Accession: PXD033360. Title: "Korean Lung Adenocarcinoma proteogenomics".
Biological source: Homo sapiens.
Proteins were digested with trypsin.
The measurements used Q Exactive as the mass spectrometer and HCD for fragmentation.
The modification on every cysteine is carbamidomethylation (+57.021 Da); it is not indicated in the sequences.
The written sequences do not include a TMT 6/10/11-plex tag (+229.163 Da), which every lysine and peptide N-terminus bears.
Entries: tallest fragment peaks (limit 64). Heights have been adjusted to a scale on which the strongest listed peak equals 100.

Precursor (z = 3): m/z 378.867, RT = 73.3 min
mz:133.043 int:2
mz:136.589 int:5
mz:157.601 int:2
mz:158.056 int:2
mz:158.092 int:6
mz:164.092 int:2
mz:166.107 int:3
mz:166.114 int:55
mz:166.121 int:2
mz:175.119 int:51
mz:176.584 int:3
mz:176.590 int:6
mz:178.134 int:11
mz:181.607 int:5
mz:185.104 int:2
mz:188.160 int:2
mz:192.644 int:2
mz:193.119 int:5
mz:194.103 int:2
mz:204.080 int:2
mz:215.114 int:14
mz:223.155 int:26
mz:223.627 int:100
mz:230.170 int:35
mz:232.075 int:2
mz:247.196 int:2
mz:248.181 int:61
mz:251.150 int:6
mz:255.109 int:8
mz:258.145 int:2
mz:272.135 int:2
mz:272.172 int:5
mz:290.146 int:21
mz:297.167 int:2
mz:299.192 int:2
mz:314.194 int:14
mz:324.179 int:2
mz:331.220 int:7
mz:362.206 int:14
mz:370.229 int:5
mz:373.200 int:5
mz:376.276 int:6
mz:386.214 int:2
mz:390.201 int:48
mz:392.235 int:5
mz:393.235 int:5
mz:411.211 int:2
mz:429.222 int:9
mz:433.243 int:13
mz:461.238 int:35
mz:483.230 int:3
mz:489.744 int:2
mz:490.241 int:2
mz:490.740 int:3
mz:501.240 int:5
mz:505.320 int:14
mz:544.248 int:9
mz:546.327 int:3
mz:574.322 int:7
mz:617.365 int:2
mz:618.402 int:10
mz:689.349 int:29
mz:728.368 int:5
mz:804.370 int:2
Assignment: CALDDRR 99%
Modified residues: only the fixed ones; Calculated mass: 1133.5814 Da; Intensity explained: 64%; Backbone bonds with an ion: 6 of 6; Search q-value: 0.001; Organism: Homo sapiens; Order taken from the database: none
Matched peaks: 175.119: y1 | 331.220: y2 | 166.114: y2++ | 223.627: y3++ | 373.200: y6++ | 390.201: b1 | 461.238: b2 | 574.322: b3 | 689.349: b4 | 804.370: b5 | 158.092: y1-NH3 | 314.194: y2-NH3 | 157.601: y2-NH3++ | 429.222: y3-NH3 | 215.114: y3-NH3++ | 544.248: y4-NH3 | 272.135: y4-H2O++ | 728.368: y6-NH3 | 362.206: a1 | 433.243: a2 | 546.327: a3 | 133.043: imm(C(cam)) | 230.170: tag ion